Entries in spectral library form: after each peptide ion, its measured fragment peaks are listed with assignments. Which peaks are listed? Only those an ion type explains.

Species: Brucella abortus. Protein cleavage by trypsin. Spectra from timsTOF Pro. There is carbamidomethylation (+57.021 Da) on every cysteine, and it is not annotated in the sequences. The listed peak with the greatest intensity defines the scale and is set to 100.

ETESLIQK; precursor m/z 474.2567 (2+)
'258.14','39'(y2-NH3) '275.17','28'(y2)
'388.26','59'(y3) '447.18','13'(b4)
'571.34','27'(y5-NH3) '588.37','76'(y5)
'699.41','50'(y6-H2O) '717.41','100'(y6)
'818.46','36'(y7)
P(correct): 99%

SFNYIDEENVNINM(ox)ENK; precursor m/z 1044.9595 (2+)
'207.11','5'(a2) '349.15','14'(b3)
'484.22','9'(a4) '495.19','4'(b4-NH3)
'512.21','33'(b4) '520.21','3'(y4-NH3)
'537.23','8'(y4) '607.29','6'(b5-H2O)
'625.30','11'(b5) '651.27','37'(y5)
'851.35','6'(b7-H2O) '878.40','27'(y7)
'977.48','10'(y8) '998.42','8'(b8)
'1036.46','19'(precursor-NH3++) '1091.50','12'(y9)
'1211.51','11'(b10) '2088.91','100'(precursor)
P(correct): 99%